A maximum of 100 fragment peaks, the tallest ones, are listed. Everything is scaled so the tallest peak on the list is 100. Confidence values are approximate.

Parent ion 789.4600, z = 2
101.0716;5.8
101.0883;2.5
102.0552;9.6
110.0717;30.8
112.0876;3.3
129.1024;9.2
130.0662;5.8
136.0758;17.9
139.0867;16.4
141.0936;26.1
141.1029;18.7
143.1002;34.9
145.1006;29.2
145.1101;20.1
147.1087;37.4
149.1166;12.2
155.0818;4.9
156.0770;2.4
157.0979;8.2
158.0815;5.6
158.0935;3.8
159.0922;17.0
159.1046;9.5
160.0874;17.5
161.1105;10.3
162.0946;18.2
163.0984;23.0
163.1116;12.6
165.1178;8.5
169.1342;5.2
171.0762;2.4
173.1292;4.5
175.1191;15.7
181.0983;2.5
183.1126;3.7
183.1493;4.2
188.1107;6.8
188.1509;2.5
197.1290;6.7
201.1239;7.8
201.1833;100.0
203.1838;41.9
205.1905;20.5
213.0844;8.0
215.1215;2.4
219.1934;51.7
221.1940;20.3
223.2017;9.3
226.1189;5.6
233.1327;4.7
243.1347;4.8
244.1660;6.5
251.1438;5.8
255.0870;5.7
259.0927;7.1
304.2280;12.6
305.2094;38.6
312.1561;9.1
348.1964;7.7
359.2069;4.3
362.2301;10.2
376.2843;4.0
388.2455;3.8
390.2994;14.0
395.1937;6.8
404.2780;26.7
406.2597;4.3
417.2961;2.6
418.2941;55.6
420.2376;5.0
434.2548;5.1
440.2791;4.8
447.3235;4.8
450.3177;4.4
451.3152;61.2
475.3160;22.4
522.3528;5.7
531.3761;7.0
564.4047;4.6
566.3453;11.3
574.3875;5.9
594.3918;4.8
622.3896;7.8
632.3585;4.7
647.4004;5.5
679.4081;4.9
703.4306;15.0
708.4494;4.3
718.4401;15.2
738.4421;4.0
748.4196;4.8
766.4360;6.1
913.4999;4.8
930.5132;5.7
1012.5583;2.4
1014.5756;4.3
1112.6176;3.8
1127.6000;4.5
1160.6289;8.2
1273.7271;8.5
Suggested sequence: (+304.21)-IGFGSFVDK(+304.21)
Match probability: 0.50
Close rivals: (+304.21)-LGFGSFVDK(+304.21), 0.50
Measured neutral mass: 1576.905 Da
Interpreted peaks (first sequence): 451.32 -> y1, 418.29 -> b1, 305.21 -> whole tag, 475.32 -> b2, 390.30 -> a1, 566.35 -> y2, 1160.63 -> y8, 622.39 -> b3, 766.44 -> b5, 647.40 -> y3-H2O, 679.41 -> b4, 594.39 -> a3, 913.50 -> b6, 748.42 -> b5-H2O, 447.32 -> a2, 1127.60 -> b8, 738.44 -> a5, 1012.56 -> b7

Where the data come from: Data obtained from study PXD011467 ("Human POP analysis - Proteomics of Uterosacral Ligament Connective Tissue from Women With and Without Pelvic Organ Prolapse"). Taxon: Homo sapiens. Recorded for this sample: material: uterosacral ligament connective tissue. Digested with trypsin. These spectra were measured on Q Exactive.